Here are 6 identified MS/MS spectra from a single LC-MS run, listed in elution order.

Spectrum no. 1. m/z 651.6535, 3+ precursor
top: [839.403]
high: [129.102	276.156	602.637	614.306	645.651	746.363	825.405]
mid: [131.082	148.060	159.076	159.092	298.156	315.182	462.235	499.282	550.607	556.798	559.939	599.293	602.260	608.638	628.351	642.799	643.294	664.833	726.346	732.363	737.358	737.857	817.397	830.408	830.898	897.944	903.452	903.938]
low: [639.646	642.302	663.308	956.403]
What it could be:
#1 SAANRKGPSKDDTYWKE (high, 99%)
Residues the ladder does not order: S1-A2, A3-K6, G7-K10
Annotated peaks:
839.403,b(15)²⁺
746.363,b(14)²⁺
645.651,prec-H2O³⁺
276.156,y(2)
614.306,b(12)²⁺
315.182,WK internal
499.282,b(10)²⁺
903.452,b(16)²⁺
897.944,y(15)²⁺
830.898,b(15)-NH3²⁺
462.235,y(3)
556.798,b(11)²⁺
628.351,b(6)
159.076,b(2)
131.082,a(2)
726.346,y(5)
159.092,Imm-W
664.833,b(13)²⁺
148.060,y(1)
737.857,b(14)-NH3²⁺
737.358,b(14)-H2O²⁺
663.308,y(11)²⁺
956.403,y(7)

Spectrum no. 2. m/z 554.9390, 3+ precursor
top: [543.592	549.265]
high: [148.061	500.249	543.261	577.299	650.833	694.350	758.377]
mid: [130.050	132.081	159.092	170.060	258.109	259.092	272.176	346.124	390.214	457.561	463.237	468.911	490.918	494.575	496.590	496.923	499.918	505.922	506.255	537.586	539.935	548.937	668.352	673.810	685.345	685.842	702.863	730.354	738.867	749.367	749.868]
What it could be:
#1 WIRPDKYGHFSQE (high, 99%)
Residues the ladder does not order: I2-D5, K6-H9
Annotated peaks:
549.265,prec-NH3³⁺
758.377,b(12)²⁺
694.350,b(11)²⁺
148.061,y(1)
650.833,b(10)²⁺
577.299,b(9)²⁺
749.868,b(12)-NH3²⁺
548.937,prec-H2O³⁺
749.367,b(12)-H2O²⁺
685.842,b(11)-NH3²⁺
685.345,b(11)-H2O²⁺
730.354,y(12)-NH3²⁺
159.092,Imm-W
738.867,y(12)²⁺
272.176,a(2)
259.092,y(2)-NH3
668.352,b(5)
673.810,y(11)-NH3²⁺
346.124,y(3)-NH3
258.109,y(2)-H2O
390.214,b(6)-NH3²⁺
130.050,y(1)-H2O

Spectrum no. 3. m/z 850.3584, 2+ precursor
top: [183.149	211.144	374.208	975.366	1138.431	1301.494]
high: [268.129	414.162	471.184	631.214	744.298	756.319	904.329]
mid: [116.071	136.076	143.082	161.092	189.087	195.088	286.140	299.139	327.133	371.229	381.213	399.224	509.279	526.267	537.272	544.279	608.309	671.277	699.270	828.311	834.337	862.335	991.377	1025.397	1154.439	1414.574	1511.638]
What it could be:
#1 STPLYYAC[Carbamidomethyl]LC[Carbamidomethyl]GHEE (high, 99%)
Residues the ladder does not order: S1-T2, H12-E14
Annotated peaks:
211.144,PL internal
183.149,PL-CO internal
1138.431,y(9)
975.366,y(8)
1301.494,y(10)
374.208,PLY internal
904.329,y(7)
631.214,y(5)
471.184,y(4)
268.129,b(3)-H2O
414.162,y(3)
744.298,y(6)
756.319,y(12)²⁺
1414.574,y(11)
399.224,b(4)
161.092,a(2)
136.076,Imm-Y
537.272,PLYY internal
189.087,b(2)
1511.638,y(12)
286.140,b(3)
299.139,YY-CO internal
371.229,a(4)
381.213,b(4)-H2O
608.309,PLYYA internal
195.088,GH internal
327.133,YY internal
544.279,b(5)-H2O

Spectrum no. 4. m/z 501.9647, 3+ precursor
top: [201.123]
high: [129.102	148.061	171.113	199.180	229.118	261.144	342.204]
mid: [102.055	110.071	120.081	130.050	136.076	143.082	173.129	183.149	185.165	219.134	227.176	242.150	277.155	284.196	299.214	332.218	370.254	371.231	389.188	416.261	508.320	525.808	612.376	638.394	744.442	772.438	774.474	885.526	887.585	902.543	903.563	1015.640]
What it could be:
#1 DLLLKYKQIQLE (fairly high, 90%)
Residues the ladder does not order: D1-L2, L4-Q10
Annotated peaks:
201.123,a(2)
229.118,b(2)
148.061,y(1)
199.180,LL-CO internal
261.144,y(2)
342.204,b(3)
136.076,Imm-Y
227.176,LL internal
130.050,y(1)-H2O
242.150,QI internal
638.394,y(10)²⁺
102.055,Imm-E

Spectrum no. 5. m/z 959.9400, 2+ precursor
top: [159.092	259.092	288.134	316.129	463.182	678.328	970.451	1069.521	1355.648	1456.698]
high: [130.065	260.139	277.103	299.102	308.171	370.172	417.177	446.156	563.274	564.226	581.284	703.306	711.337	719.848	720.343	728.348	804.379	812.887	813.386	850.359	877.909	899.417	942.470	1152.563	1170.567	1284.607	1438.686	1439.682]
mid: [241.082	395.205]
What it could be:
#1 VAHSWFGNAVTNATWEE (high, 99%)
Residues the ladder does not order: V1-H3, G7-N8
Annotated peaks:
1069.521,b(10)
159.092,Imm-W
259.092,y(2)-H2O
463.182,y(3)
316.129,WE internal
970.451,b(9)
1355.648,b(13)
678.328,b(13)²⁺
288.134,TW internal
1456.698,b(14)
813.386,b(15)-NH3²⁺
1439.682,b(14)-NH3
277.103,y(2)
728.348,b(6)
1438.686,b(14)-H2O
720.343,b(14)-NH3²⁺
812.887,b(15)-H2O²⁺
719.848,b(14)-H2O²⁺
899.417,b(8)
564.226,y(4)
417.177,TWE internal
1170.567,b(11)
1284.607,b(12)
581.284,b(5)
850.359,y(7)
308.171,b(3)
563.274,b(5)-H2O
1152.563,b(11)-H2O
260.139,TW-CO internal
395.205,b(4)

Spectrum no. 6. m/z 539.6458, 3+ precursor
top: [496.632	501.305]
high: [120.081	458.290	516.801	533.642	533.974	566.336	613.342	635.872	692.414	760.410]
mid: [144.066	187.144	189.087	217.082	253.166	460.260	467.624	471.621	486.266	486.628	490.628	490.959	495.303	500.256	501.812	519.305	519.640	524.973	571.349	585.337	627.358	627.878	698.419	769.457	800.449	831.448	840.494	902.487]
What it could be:
#1 DTLRVLAAFLRRGE (fairly high, 90%)
Residues the ladder does not order: L3-R4, F9-E14
Annotated peaks:
501.305,y(13)³⁺
635.872,y(11)-NH3²⁺
566.336,y(10)²⁺
533.974,prec-NH3³⁺
692.414,y(12)-NH3²⁺
120.081,Imm-F
613.342,y(5)-NH3
760.410,y(6)-NH3
533.642,prec-H2O³⁺
516.801,y(9)²⁺
769.457,b(7)
585.337,b(5)
840.494,b(8)
698.419,b(6)
831.448,y(7)-NH3
189.087,a(2)
500.256,y(4)-NH3
486.266,b(4)
217.082,b(2)
902.487,y(8)-NH3
460.260,y(8)²⁺
467.624,y(12)³⁺

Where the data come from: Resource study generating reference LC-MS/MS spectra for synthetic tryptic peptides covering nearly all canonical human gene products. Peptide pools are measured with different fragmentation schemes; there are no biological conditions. Recorded for this sample: run type: standard. Fragmentation by HCD. These are synthetic peptides, not a digest.